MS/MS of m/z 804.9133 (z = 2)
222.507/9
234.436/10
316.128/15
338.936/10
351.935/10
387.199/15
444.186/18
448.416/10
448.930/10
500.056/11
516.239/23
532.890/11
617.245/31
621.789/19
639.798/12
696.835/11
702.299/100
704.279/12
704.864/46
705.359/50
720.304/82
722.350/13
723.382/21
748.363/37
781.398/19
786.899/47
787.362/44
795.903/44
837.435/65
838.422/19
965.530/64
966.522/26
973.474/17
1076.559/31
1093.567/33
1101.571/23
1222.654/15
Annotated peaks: y7 (723.382), y9 (837.435), y10 (965.530), y11 (1093.567), y13 2+ (704.864), b3 (387.199), b4 (516.239), b9 (973.474), b10 (1101.571), y11-NH3 (1076.559), precursor-H2O 2+ (795.903), internal WEQ (444.186), y13 2+ iso1 (705.359)
Assignment: SLWEQKGGSKTSSTI
Conf.: 0.99
Competing matches: none found
Modifications: none
Formula: C69H113N19O25
Precursor mass error: -2.1 ppm
Explained intensity: 44%
Backbone bonds with an ion: 8 of 14
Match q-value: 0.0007
Protein match: Lymphocyte-specific protein 1 (LSP1, P33241)
Location: 295-309
Taxon: Homo sapiens
Neutral mass: 1607.812 Da
Residues the ladder does not order: S1-L2, T11-I15

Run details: Biological source: Homo sapiens. The study profiles HLA class I and class II (HLA-DR) ligandomes of primary acute myeloid leukemia tumor samples and two AML cell lines to look for endogenous neoantigens from recurrent shared mutations such as NPM1. Thirteen patient PBMC samples were each measured three times with complementary acquisition methods on an Orbitrap Elite, and the cell lines were measured on a Fusion Lumos. Conditions of this sample: material: peripheral blood mononuclear cells; clinical group: acute myeloid leukemia; extract: HLA-bound peptides (immunoprecipitation). Digestion: none; peptides measured without protease treatment. Fragmentation mode: CID.